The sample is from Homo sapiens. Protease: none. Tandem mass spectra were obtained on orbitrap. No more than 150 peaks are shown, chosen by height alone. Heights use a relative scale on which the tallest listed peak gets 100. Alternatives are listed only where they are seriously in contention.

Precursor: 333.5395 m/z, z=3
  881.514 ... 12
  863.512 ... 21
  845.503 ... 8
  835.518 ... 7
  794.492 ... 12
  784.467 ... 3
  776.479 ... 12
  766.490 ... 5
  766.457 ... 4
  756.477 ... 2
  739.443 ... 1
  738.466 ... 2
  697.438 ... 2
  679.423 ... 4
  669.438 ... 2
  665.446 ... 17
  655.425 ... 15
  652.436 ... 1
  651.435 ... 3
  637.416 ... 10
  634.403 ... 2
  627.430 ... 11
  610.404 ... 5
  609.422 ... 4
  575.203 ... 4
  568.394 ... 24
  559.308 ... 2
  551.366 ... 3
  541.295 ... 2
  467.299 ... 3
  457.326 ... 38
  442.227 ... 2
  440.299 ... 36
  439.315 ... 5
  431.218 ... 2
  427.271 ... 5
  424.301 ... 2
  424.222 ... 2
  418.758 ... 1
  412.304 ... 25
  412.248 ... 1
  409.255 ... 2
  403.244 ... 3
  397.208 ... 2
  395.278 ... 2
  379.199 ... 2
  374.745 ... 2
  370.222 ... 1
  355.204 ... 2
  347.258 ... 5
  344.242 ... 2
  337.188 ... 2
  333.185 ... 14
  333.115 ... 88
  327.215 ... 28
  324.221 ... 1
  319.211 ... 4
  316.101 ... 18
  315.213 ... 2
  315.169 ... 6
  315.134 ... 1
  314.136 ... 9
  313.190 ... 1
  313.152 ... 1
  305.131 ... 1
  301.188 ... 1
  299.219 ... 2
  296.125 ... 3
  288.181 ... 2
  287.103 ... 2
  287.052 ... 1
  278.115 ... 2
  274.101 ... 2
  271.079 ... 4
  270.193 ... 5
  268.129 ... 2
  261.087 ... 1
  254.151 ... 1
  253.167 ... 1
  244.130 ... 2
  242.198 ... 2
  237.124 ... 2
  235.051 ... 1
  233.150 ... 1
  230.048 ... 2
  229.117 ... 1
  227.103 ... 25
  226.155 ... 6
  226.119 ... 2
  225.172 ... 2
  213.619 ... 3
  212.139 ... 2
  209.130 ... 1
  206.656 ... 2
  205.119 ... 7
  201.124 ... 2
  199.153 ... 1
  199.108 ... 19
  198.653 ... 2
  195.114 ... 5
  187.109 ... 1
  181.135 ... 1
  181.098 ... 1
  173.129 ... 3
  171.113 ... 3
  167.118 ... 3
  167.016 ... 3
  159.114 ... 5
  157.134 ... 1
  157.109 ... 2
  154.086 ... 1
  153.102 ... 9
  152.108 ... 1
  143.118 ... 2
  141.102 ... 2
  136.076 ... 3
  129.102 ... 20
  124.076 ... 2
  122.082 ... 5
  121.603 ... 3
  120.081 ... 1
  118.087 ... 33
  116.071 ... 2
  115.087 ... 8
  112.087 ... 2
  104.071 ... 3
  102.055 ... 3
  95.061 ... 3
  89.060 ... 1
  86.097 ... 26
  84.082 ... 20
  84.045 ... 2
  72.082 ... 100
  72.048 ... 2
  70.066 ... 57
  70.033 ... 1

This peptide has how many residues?
9 residues long.

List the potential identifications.
RLGIKPESV (0.99)

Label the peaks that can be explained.
- 118.087: y1+
- 205.119: y2+
- 431.218: y4+
- 559.308: y5+
- 270.193: b2+
- 327.215: b3+
- 440.299: b4+
- 568.394: b5+
- 665.446: b6+
- 794.492: b7+
- 881.514: b8+
- 187.109: y2-H2O+
- 541.295: y5-H2O+
- 253.167: b2-NH3+
- 212.139: b4-NH3++
- 551.366: b5-NH3+
- 324.221: b6-H2O++
- 776.479: b7-H2O+
- 863.512: b8-H2O+
- 242.198: a2+
- 299.219: a3+
- 412.304: a4+
- 766.490: a7+
- 143.118: LG-CO internal
- 171.113: LG internal
- 199.108: PE-CO internal
- 226.155: KP internal
- 227.103: PE internal
- 296.125: PES-H2O internal
- 314.136: PES internal
- 442.227: KPES internal
- 70.066: imm. P
- 72.082: imm. V
- 84.045: imm. E-H2O
- 84.082: imm. K-NH3
- 86.097: imm. L/I
- 102.055: imm. E
- 112.087: imm. R-NH3

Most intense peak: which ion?
The peak at m/z 72.082 comes from imm. V, that is, the immonium ion of valine.

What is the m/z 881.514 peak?
m/z 881.514 is due to b8+, that is, the first 8 residues (RLGIKPES), charge 1+.

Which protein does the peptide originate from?
Cysteine and glycine-rich protein 2 (CSRP2, Q16527), residues 87 to 95.